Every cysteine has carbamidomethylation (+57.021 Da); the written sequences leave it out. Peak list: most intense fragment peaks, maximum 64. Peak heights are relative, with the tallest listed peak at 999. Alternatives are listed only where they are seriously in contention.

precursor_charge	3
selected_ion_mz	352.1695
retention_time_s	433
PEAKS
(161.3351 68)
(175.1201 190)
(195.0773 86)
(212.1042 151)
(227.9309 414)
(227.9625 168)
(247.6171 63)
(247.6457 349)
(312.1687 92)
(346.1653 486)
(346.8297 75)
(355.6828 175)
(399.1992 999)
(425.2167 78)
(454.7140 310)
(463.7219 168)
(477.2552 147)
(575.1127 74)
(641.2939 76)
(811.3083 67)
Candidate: QESSEYRR, 99%
Mods: none
Elemental formula: C42H67N15O17
Share of listed intensity explained: 69%
Cleavages seen: 6 of 7
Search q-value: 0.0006
From protein: Vimentin (Vim, E3VX82)
Protein positions: 314-321
Neutral mass: 1053.487 Da
Fragment matches:
  175.12 y1
  247.65 y3++
  312.17 y4++
  346.17 p-H2O+++
  355.68 y5++
  399.20 y6++
  454.71 y7-H2O++
  463.72 y7++
  477.26 y3-NH3

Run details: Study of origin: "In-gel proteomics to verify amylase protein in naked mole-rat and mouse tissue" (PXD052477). Species listed for the study: Mus musculus and Heterocephalus glaber. Recorded for this sample: extract: in-gel tryptic digest. Enzyme used for proteolysis: trypsin. Recorded with HCD fragmentation (instrument: Orbitrap Exploris 480).